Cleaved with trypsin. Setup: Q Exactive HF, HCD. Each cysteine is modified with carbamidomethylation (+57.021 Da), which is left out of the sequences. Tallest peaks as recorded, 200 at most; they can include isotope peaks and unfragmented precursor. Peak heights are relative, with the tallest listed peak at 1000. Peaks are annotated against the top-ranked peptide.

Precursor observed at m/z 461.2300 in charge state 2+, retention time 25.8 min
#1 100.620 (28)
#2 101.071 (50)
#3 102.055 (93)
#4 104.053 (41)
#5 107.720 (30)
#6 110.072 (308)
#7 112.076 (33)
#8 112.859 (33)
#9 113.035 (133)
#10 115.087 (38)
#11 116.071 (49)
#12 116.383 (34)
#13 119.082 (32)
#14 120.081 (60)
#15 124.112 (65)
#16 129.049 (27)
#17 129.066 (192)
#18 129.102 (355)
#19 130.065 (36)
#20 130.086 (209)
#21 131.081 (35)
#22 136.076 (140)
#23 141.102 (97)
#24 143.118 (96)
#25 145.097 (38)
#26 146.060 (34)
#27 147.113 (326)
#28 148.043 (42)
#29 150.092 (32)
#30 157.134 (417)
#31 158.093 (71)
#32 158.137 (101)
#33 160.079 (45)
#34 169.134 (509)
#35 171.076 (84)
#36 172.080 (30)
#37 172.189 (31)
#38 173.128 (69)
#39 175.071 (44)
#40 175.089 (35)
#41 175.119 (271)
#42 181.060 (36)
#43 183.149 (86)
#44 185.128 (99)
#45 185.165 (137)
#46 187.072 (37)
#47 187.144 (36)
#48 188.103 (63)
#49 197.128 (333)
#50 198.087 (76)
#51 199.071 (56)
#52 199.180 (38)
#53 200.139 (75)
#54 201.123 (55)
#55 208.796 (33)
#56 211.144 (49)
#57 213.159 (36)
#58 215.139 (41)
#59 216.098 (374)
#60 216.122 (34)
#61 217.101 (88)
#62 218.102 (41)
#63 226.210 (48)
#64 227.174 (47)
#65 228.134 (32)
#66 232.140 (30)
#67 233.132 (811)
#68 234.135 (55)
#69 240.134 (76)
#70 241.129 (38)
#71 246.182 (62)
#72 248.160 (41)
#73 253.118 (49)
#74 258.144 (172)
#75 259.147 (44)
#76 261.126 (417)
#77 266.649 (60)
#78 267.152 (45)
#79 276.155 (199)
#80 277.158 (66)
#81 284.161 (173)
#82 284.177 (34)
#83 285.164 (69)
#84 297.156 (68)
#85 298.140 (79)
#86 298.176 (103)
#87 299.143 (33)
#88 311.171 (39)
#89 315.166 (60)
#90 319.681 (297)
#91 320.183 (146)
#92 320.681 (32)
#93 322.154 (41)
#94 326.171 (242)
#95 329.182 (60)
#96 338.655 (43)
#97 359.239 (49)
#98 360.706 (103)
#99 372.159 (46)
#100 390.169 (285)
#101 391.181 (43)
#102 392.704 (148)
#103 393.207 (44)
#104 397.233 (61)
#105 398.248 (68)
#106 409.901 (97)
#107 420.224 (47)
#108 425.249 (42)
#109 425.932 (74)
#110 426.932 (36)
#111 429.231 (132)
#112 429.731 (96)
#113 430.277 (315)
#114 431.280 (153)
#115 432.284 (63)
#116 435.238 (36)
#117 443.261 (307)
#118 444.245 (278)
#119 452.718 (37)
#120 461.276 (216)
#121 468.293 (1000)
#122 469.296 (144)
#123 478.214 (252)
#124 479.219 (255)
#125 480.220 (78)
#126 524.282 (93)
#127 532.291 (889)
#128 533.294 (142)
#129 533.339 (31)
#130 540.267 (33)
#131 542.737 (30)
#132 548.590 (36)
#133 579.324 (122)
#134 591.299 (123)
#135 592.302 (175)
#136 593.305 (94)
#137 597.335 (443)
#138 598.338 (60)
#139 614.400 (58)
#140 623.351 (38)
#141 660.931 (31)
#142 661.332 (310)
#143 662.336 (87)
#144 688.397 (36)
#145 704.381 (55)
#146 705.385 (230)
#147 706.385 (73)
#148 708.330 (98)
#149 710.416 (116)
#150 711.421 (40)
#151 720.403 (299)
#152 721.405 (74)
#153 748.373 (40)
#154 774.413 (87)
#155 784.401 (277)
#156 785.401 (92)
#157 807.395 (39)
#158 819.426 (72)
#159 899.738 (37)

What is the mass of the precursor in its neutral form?
First m/z − 1.00728, then × 2: 920.445 Da.

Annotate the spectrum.
y4-CH4SO = 468.29, y4 = 532.29, a2 = 233.13, y5-CH4SO = 597.34, b2 = 261.13, b2-CH4SO = 197.13, y5 = 661.33, b3 = 390.17, y1 = 175.12, b3-CH4SO = 326.17, y4-CH4SO isotope = 469.30, y4 isotope = 533.29, parent-CH4SO^2 = 429.23, y6-CH4SO = 710.42, parent-CH4SO^2 isotope = 429.73, imm E = 102.06, y5 isotope = 662.34, y6 = 774.41, y1-NH3 = 158.09, y5-CH4SO isotope = 598.34, y4^2 = 266.65, a2 isotope = 234.14, b3-H2O = 372.16, y2 = 322.15, imm M = 104.05, y6-CH4SO isotope = 711.42, parent-NH3^2 = 452.72, y3 = 435.24

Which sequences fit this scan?
M[+15.9949]LEPIM[+15.9949]R
Confidence: near certain

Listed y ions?
y1, y2, y3, y4, y5 and y6.

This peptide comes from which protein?
Elongation factor G, chloroplastic (CPEFG, Q9SI75, Arabidopsis thaliana), residues 687 to 693; the same sequence is also encoded elsewhere (other genes: 2).

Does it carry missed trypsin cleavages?
No missed sites.

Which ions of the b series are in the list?
b2 and b3.